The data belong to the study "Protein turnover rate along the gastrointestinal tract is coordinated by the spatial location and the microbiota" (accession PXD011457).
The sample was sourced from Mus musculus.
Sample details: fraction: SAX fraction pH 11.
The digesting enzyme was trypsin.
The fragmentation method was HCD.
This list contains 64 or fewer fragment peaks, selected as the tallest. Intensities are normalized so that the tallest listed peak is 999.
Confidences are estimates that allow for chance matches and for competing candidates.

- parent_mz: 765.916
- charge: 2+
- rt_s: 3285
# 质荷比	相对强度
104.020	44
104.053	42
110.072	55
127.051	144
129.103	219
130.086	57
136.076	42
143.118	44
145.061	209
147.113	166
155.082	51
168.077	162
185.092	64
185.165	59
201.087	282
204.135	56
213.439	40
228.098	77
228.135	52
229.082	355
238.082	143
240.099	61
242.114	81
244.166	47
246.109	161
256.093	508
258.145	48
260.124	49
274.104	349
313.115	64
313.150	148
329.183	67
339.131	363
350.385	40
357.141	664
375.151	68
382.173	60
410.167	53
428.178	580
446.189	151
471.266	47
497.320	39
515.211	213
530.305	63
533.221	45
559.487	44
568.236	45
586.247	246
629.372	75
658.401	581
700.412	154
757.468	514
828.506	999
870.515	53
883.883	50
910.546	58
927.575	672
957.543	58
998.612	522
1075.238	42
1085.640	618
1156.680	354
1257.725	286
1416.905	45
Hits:
1. (cam)-DTTASAVAVGLRQGK [70%]
Peak annotations:
129.103: y1-H2O
130.086: y1-NH3
145.061: a1
147.113: y1
204.135: y2
228.135: internal AVG
242.114: internal TAS-H2O
246.109: a2
256.093: b2-H2O
258.145: internal SAV
260.124: internal TAS
274.104: b2
329.183: internal ASAV
357.141: b3-H2O
375.151: b3
428.178: b4-H2O
446.189: b4
471.266: y4-NH3
515.211: b5-H2O
533.221: b5
586.247: b6-H2O
629.372: y13 2+
658.401: y6
757.468: y7
828.506: y8
910.546: y9-NH3
927.575: y9
998.612: y10
1085.640: y11
1156.680: y12
1257.725: y13